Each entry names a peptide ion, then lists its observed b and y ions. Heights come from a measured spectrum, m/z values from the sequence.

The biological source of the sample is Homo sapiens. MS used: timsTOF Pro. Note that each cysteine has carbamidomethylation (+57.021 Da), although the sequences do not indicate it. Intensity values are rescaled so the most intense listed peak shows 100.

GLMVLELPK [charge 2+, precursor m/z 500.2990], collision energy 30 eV
(244.166, 60) y2
(357.250, 48) y3
(486.292, 40) y4
(599.376, 100) y5
(698.445, 63) y6
(829.485, 63) y7

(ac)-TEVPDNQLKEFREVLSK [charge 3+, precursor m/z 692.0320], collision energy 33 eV
(439.758, 100) y7++
(504.280, 76) y8++
(568.327, 56) y9++
(598.793, 39) b10++
(731.441, 53) y6
(803.433, 55) y13++
(851.960, 53) y14++
(878.509, 88) y7

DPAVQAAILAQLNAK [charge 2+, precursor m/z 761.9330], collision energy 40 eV
(284.124, 100) b3
(383.193, 49) b4
(445.277, 22) y4
(511.251, 25) b5
(573.336, 32) y5
(582.288, 32) b6
(644.373, 17) y6
(653.325, 50) b7
(757.457, 26) y7
(766.409, 18) b8
(870.541, 25) y8
(941.578, 15) y9
(950.531, 19) b10
(1012.615, 53) y10
(1140.674, 33) y11
(1239.742, 15) y12

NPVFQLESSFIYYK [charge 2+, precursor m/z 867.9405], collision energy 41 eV
(310.176, 53) y2
(311.171, 93) b3
(458.240, 50) b4
(473.239, 54) y3
(586.298, 100) b5
(586.324, 43) y4
(699.382, 40) b6
(733.392, 49) y5
(820.424, 36) y6
(828.425, 34) b7
(907.456, 42) y7
(915.457, 36) b8
(1036.499, 61) y8
(1149.557, 25) b10
(1149.583, 43) y9
(1277.641, 40) y10
(1424.710, 24) y11
(1425.705, 5) b12

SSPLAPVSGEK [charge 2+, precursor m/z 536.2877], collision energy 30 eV
(272.124, 16) b3
(420.209, 21) y4
(456.245, 18) b5
(519.277, 20) y5
(616.330, 92) y6
(687.367, 100) y7
(800.451, 35) y8
(897.504, 58) y9

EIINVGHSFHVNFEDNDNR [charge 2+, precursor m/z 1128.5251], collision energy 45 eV
(289.162, 27) y2
(470.261, 52) b4
(518.232, 73) y4
(569.329, 38) b5
(762.301, 100) y6
(909.370, 47) y7
(1023.413, 66) y8
(1347.680, 29) b12
(1493.640, 15) y12

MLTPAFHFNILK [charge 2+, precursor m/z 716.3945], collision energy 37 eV
(245.132, 48) b2
(346.180, 62) b3
(487.324, 100) y4
(634.392, 47) y5
(771.451, 50) y6
(798.397, 34) b7
(918.520, 17) y7
(945.465, 43) b8
(989.557, 55) y8
(1059.508, 36) b9
(1086.609, 41) y9
(1172.592, 11) b10
(1187.657, 38) y10

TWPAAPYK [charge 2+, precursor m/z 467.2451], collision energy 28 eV
(288.134, 36) b2
(310.176, 32) y2
(407.229, 61) y3
(478.266, 39) y4
(549.303, 28) y5
(624.314, 17) b6
(646.356, 100) y6

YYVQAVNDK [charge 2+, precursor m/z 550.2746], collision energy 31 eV
(327.134, 53) b2
(475.251, 94) y4
(546.288, 40) y5
(674.347, 100) y6
(724.366, 44) b6
(773.415, 39) y7
(838.409, 60) b7